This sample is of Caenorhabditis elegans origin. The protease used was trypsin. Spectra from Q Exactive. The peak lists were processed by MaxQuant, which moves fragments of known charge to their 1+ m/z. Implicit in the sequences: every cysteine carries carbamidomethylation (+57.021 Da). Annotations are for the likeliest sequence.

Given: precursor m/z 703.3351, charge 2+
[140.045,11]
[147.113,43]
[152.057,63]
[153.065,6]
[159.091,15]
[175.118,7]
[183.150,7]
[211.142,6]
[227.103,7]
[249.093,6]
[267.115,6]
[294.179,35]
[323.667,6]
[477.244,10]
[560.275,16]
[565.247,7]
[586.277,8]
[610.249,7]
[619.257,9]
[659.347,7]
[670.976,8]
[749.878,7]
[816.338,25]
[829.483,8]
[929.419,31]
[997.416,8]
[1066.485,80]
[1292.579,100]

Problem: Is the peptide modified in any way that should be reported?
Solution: Yes. Mods: deamidation on N6.

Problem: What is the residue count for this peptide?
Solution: Peptide length = 11 residues.

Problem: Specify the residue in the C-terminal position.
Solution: Lysine [K].

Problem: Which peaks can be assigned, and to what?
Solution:
147.113 → y1
294.179 → y2
586.277 → y4
816.338 → y6
929.419 → y7
1066.485 → y8
1292.579 → y10
211.142 → b2
477.244 → b4
183.150 → a2
227.103 → internal PE

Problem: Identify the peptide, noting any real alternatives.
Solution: IPEHIN[+0.9840]DEYFK
Est. probability: 95%
Next best: n/a

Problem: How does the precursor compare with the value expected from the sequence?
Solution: Error -0.4 ppm vs. calculated m/z 703.3353.